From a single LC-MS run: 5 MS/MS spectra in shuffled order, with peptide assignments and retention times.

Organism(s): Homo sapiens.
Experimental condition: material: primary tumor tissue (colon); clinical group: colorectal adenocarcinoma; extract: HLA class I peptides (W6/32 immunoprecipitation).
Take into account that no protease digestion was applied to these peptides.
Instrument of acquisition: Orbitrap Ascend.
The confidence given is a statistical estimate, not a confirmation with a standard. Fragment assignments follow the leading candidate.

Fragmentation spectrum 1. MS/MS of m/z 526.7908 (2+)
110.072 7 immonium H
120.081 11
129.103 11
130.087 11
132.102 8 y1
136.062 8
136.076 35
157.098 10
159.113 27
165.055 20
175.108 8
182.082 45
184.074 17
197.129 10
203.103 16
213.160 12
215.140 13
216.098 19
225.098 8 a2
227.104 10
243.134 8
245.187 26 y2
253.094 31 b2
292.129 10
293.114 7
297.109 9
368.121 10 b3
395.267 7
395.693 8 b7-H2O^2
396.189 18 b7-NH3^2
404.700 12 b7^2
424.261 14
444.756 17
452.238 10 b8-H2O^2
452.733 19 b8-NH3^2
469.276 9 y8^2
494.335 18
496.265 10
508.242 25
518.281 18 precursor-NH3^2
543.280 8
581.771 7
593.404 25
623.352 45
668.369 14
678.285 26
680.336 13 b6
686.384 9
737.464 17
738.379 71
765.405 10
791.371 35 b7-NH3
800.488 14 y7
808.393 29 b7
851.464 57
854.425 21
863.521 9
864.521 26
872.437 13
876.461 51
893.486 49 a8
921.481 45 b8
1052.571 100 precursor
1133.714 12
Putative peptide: DHDKALQLL
Confidence: 99%
Recorded at 69.0 min

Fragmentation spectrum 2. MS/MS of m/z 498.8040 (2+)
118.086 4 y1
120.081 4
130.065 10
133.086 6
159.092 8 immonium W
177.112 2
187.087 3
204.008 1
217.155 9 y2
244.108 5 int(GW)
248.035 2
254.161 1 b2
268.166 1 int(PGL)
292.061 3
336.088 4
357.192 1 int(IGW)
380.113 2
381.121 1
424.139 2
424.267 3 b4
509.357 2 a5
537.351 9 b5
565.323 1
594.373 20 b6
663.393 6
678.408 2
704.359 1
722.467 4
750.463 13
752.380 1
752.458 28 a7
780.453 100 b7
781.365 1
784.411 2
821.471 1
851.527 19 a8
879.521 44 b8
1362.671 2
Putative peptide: RPGLIGWVV
Confidence: 99%
Recorded at 105.6 min

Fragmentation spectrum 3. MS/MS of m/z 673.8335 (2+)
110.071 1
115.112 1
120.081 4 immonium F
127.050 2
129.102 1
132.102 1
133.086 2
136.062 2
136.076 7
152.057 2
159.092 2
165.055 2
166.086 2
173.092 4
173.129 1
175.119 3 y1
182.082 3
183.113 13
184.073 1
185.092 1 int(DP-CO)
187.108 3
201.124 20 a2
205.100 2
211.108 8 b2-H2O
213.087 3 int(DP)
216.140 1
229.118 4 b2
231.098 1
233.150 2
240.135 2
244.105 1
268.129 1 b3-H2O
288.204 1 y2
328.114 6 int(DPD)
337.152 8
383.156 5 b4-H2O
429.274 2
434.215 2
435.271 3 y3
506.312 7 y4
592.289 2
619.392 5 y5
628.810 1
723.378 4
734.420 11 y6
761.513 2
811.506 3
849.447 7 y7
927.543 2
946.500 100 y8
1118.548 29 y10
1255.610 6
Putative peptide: EVGDPDDLAFLR
Confidence: 99%
Recorded at 91.8 min

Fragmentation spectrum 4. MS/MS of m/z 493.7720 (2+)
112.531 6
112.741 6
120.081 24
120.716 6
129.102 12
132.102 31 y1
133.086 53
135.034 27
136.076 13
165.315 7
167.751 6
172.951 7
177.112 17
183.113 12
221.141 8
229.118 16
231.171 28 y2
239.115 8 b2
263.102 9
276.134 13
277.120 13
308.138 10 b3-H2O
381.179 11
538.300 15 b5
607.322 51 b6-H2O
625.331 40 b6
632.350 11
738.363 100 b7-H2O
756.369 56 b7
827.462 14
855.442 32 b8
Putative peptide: THSVLSMVL
Confidence: 99%
Recorded at 97.9 min

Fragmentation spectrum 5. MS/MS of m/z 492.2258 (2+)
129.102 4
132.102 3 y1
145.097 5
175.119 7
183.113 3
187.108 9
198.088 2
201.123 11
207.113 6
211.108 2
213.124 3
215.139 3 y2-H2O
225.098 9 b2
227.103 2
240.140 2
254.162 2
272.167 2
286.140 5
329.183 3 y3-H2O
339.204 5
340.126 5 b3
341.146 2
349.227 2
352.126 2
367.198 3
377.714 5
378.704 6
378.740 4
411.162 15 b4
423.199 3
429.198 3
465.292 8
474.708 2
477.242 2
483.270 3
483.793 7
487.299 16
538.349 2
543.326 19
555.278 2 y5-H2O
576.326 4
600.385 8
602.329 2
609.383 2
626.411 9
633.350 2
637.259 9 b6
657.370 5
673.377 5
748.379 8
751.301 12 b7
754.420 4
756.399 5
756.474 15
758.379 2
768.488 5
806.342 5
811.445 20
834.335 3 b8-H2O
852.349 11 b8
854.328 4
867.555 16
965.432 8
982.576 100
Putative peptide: SHDAPENTL
Confidence: 99%
Probably co-isolated: DVAAPVVRR [z=2] - 175.119 [y1], 286.140 [b3], 626.411 [y5], 768.488 [y7], 867.555 [y8]
Recorded at 29.3 min